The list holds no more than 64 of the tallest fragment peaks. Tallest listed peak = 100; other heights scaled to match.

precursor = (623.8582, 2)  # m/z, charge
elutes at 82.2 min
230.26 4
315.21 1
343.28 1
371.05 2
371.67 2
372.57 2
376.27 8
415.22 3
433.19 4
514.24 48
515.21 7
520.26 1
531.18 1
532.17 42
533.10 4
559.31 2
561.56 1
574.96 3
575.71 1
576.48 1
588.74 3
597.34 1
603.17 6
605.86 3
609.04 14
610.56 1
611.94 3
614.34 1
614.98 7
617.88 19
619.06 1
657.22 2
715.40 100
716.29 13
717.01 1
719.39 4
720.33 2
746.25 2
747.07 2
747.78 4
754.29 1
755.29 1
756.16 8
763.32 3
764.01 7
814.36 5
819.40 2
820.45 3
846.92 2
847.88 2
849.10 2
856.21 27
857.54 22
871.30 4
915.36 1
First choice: [+42.0106]-STTTVPELK[+229.1629] (confidence 95%)
Theoretical neutral mass: 1245.7019 Da
Share of listed intensity explained: 59%
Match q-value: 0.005
Source protein: Tudor-interacting repair regulator protein (Nudt16l1, Q8VHN8)
Protein's organism: Mus musculus
Order not shown by the fragments: P6-L8
Identified fragments: y1 = 376.27; b4-H2O = 415.22; b4 = 433.19; b5-H2O = 514.24; b5-H2O isotope = 515.21; b5 = 532.17; b5 isotope = 533.10; y8++ = 559.31; parent-H2O++ = 614.98; y4 = 715.40; y4 isotope = 716.29; y5 = 814.36; b8 = 871.30

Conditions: The specimen is from Mus musculus. Protease used: trypsin. Peptides were fragmented with CID. The fragment scans are low resolution (about ±0.5 m/z).